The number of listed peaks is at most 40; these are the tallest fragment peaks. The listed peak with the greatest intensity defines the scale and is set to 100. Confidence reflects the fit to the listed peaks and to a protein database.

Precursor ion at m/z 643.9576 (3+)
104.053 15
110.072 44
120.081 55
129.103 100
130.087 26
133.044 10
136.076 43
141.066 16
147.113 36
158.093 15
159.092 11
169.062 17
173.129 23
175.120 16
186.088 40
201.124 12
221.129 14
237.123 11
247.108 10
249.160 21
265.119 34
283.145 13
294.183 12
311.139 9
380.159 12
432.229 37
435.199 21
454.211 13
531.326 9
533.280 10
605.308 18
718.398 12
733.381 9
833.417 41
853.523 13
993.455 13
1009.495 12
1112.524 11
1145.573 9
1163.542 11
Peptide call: ANAGGMAGHSWLEDTPGMK (prob. 90%)
Mods: none
Monoisotopic mass: 1928.8509 Da
Precursor error: +0.0 ppm
Matched intensity: 42%
Bond coverage: 5 of 18
Order taken from the database: A1-N2, A3-H9, S10-D14, P16-M18
Assignments: 147.11 y1, 432.23 y4, 533.28 y5, 1163.54 y10, 186.09 b2, 129.10 y1-H2O, 130.09 y1-NH3, 169.06 b2-NH3, 158.09 a2, 104.05 imm M, 110.07 imm H, 159.09 imm W

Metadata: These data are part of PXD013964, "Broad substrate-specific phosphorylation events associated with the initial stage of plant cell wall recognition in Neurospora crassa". The sample is from Neurospora crassa. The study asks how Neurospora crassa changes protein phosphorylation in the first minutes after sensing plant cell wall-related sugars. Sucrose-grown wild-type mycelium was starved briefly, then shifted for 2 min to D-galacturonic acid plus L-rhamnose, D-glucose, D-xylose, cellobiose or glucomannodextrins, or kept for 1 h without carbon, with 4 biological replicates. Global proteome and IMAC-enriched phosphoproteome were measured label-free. Cleavage enzyme: trypsin. These spectra were measured on Q Exactive.